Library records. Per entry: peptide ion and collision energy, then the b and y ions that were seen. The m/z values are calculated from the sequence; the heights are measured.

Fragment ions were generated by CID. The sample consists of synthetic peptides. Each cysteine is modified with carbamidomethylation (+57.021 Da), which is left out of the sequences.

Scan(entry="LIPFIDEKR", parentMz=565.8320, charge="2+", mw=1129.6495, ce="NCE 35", masses=np.array([175.12, 227.18, 274.15, 303.21, 324.23, 330.69, 404.22, 432.26, 452.75, 471.30, 478.78, 509.29, 547.28, 584.38, 660.37, 699.41, 807.44, 828.45, 904.49, 956.55]), heights=np.array([43, 171, 1, 306, 15, 9, 41, 103, 9999, 37, 2, 104, 198, 33, 308, 15, 97, 104, 1135, 10]), assignment=["y1", "b2", "y4²⁺", "y2", "b3", "y5²⁺", "y6²⁺", "y3", "y7²⁺", "b4", "b8²⁺", "y8²⁺", "y4", "b5", "y5", "b6", "y6", "b7", "y7", "b8"])

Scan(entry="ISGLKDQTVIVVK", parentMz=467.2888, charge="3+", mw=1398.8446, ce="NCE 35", masses=np.array([147.11, 173.13, 201.12, 229.67, 246.18, 250.17, 258.14, 279.20, 307.68, 329.73, 345.25, 371.23, 371.71, 422.23, 451.27, 458.33, 471.77, 499.32, 515.32, 528.31, 557.40, 571.86, 577.84, 600.37, 627.38, 643.89, 658.45, 742.41, 786.51, 843.46, 901.54, 942.53, 1029.63, 1055.61, 1154.68]), heights=np.array([30, 453, 1185, 78, 79, 10, 32, 315, 31, 60, 178, 117, 117, 269, 103, 1395, 18, 25, 293, 113, 349, 225, 111, 9999, 99, 6181, 196, 75, 55, 136, 22, 41, 3, 19, 8]), assignment=["y1", "y3²⁺", "b2", "y4²⁺", "y2", "b5²⁺", "b3", "y5²⁺", "b6²⁺", "y6²⁺", "y3", "b4", "b7²⁺", "b8²⁺", "y8²⁺", "y4", "b9²⁺", "b5", "y9²⁺", "b10²⁺", "y5", "y10²⁺", "b11²⁺", "y11²⁺", "b12²⁺", "y12²⁺", "y6", "b7", "y7", "b8", "y8", "b9", "y9", "b10", "b11"])

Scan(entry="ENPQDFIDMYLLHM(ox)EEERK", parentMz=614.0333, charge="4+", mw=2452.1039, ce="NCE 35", masses=np.array([187.77, 216.63, 244.09, 281.15, 303.21, 325.48, 341.15, 363.18, 400.87, 419.19, 432.26, 455.23, 469.20, 487.72, 537.25, 544.26, 561.30, 574.94, 584.23, 600.81, 623.97, 682.34, 690.34, 705.00, 737.35, 747.86, 769.67, 805.37, 837.38, 844.38, 861.91, 882.39, 935.45, 946.91, 959.41, 974.44, 992.96, 1011.43, 1075.96, 1087.52, 1090.45, 1154.01, 1253.51]), heights=np.array([1, 24, 168, 22, 12, 2, 102, 14, 26, 8, 24, 47, 23, 43, 345, 155, 196, 383, 105, 459, 424, 334, 16, 583, 9999, 207, 45, 644, 15, 26, 131, 8, 25, 4, 39, 10, 90, 14, 12, 2, 3, 3, 3]), assignment=["y4³⁺", "y3²⁺", "b2", "y4²⁺", "y2", "y7³⁺", "b3", "y8³⁺", "y9³⁺", "y6²⁺", "y3", "y10³⁺", "b4", "y7²⁺", "y12³⁺", "y8²⁺", "y4", "y13³⁺", "b5", "y9²⁺", "y14³⁺", "y10²⁺", "y5", "y16³⁺", "y17³⁺", "y11²⁺", "b18³⁺", "y12²⁺", "y6", "b7", "y13²⁺", "b14²⁺", "y14²⁺", "b15²⁺", "b8", "y7", "y15²⁺", "b16²⁺", "b17²⁺", "y8", "b9", "b18²⁺", "b10"])

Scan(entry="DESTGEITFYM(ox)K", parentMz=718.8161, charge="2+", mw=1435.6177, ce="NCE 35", masses=np.array([245.08, 294.15, 332.11, 433.16, 457.21, 474.23, 490.18, 553.27, 596.78, 604.28, 619.22, 661.30, 705.33, 732.30, 818.41, 833.35, 947.45, 980.42, 1004.48, 1105.52, 1143.48, 1192.56, 1290.52, 1321.60]), heights=np.array([1357, 1089, 768, 412, 4094, 82, 367, 374, 6142, 6210, 2707, 597, 9999, 2004, 5165, 3017, 1748, 1798, 5351, 2558, 1398, 2846, 1041, 15]), assignment=["b2", "y2", "b3", "b4", "y3", "y7²⁺", "b5", "y9²⁺", "y10²⁺", "y4", "b6", "y11²⁺", "y5", "b7", "y6", "b8", "y7", "b9", "y8", "y9", "b10", "y10", "b11", "y11"])

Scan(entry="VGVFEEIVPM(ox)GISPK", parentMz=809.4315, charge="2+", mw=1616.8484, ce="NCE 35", masses=np.array([244.17, 256.17, 331.20, 373.20, 403.23, 422.73, 444.28, 479.28, 501.30, 532.28, 543.80, 608.32, 648.34, 661.32, 681.85, 731.39, 745.39, 774.40, 844.46, 873.47, 957.54, 970.52, 1086.59, 1117.56, 1174.58, 1215.63, 1287.67, 1362.70, 1374.70, 1461.77, 1471.75, 1518.79]), heights=np.array([84, 45, 762, 9, 96, 4, 29, 2, 213, 262, 8, 17, 109, 598, 658, 35, 9999, 3054, 3630, 4326, 1504, 65, 1193, 124, 47, 635, 1051, 209, 320, 3, 6, 2]), assignment=["y2", "b3", "y3", "y7²⁺", "b4", "y8²⁺", "y4", "y9²⁺", "y5", "b5", "y10²⁺", "y11²⁺", "y6", "b6", "y12²⁺", "y13²⁺", "y7", "b7", "y8", "b8", "y9", "b9", "y10", "b10", "b11", "y11", "b12", "y12", "b13", "y13", "b14", "y14"])

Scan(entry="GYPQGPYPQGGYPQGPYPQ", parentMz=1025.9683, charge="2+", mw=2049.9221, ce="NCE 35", masses=np.array([407.19, 446.20, 503.22, 504.25, 561.27, 600.28, 689.33, 763.34, 786.38, 860.39, 949.44, 988.45, 1006.46, 1045.47, 1063.48, 1102.50, 1191.54, 1265.56, 1288.60, 1362.61, 1451.66, 1490.67, 1547.69, 1548.71, 1605.73, 1644.74, 1807.81]), heights=np.array([208, 582, 253, 680, 1642, 97, 186, 3704, 9896, 181, 1729, 1850, 337, 703, 1088, 682, 139, 9999, 3097, 419, 96, 3017, 1302, 1394, 884, 113, 2349]), assignment=["y3", "b4", "b5", "y4", "y5", "b6", "y6", "b7", "y7", "b8", "y8", "b9", "y9", "b10", "y10", "b11", "y11", "b12", "y12", "b13", "y13", "b14", "b15", "y14", "y15", "b16", "b17"])

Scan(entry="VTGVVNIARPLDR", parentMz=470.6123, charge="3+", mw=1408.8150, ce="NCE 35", masses=np.array([175.12, 201.12, 202.12, 258.14, 290.15, 357.21, 364.21, 403.23, 420.76, 455.78, 456.28, 477.78, 500.28, 504.30, 527.31, 560.85, 570.32, 576.85, 605.36, 618.36, 655.88, 656.38, 683.41, 727.42, 754.45, 910.55, 1007.60, 1053.62]), heights=np.array([42, 660, 54, 47, 1, 204, 87, 4, 42, 274, 274, 247, 163, 2, 1765, 2, 5, 177, 9999, 36, 1130, 1016, 8, 1, 10, 5, 1, 1]), assignment=["y1", "b2", "y3²⁺", "b3", "y2", "b4", "y6²⁺", "y3", "y7²⁺", "b9²⁺", "b5", "y8²⁺", "y4", "b10²⁺", "y9²⁺", "b11²⁺", "b6", "y10²⁺", "y11²⁺", "b12²⁺", "y12²⁺", "y5", "b7", "y6", "b8", "b9", "b10", "y9"])